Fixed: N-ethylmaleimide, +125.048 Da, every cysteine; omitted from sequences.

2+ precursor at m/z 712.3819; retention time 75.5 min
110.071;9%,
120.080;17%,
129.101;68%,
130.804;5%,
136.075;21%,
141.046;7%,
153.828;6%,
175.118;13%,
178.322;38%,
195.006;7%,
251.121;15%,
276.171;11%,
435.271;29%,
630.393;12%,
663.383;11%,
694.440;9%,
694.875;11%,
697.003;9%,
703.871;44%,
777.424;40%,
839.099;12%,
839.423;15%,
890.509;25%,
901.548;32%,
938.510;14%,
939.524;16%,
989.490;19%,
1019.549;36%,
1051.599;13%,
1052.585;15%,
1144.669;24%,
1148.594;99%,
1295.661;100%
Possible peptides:
1. KFEELNLDLFR | near certain, 99%
Modified residues: none
Formula: C66H102N16O19
Calculated mass: 1422.7507 Da
Matched intensity: 55%
Precursor neutral mass: 1422.749 Da
Specificity: one end was not made by the enzyme
Peak labels: 175.118 [y1] | 435.271 [y3] | 663.383 [y5] | 777.424 [y6] | 890.509 [y7] | 1019.549 [y8] | 1148.594 [y9] | 1295.661 [y10] | 276.171 [b2] | 989.490 [b8] | 703.871 [precursor-NH3++] | 120.080 [imm. F]

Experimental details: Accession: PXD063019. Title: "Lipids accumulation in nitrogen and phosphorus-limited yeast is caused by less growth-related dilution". Species listed for the study: Yarrowia lipolytica and Rhodotorula toruloides. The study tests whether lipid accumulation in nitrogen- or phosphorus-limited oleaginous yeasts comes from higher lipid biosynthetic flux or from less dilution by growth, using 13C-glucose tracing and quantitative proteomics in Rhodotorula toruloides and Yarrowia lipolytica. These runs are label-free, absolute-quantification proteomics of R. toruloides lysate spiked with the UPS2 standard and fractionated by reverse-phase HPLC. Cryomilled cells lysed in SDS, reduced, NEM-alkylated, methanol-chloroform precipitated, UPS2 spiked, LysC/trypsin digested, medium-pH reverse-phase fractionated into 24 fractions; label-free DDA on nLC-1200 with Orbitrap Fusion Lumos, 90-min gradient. Proteolysis: trypsin. Peptides were fragmented with HCD.